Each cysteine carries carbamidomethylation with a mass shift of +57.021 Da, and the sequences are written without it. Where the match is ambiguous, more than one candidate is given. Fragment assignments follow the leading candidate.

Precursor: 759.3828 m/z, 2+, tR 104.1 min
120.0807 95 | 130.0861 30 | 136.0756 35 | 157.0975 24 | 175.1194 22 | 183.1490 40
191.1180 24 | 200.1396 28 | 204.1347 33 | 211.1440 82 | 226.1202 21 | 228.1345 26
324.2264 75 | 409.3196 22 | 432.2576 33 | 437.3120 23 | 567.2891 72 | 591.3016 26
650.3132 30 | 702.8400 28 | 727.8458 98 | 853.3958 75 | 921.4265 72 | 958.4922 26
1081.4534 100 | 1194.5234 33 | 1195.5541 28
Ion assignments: 175.12 [y1], 183.15 [a2], 211.14 [b2], 324.23 [b3], 409.32 [a4], 432.26 [y4], 437.31 [b4], 702.84 [y13^2], 921.43 [y9], 1081.45 [y10], 1194.52 [y11]
Proposed peptide: LPLICSASEDGTVR [99%]
PTMs: only the fixed ones
Elemental formula: C63H108N18O23S
Calculated mass: 1516.7555 Da
Explained intensity: 44%
Cleavages seen: 7 of 13
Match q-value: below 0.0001
Observed mass: 1516.751 Da
Residues the ladder does not order: S6-D10, G11-V13

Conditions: Sample details: organism: Thalassiosira pseudonana; strain: CCMP1335; material: whole cells; treatment: zinc added (no cobalt); time: log phase; medium: EDTA-buffered trace metal seawater medium. Cleavage enzyme: trypsin. Acquisition was done on Q Exactive.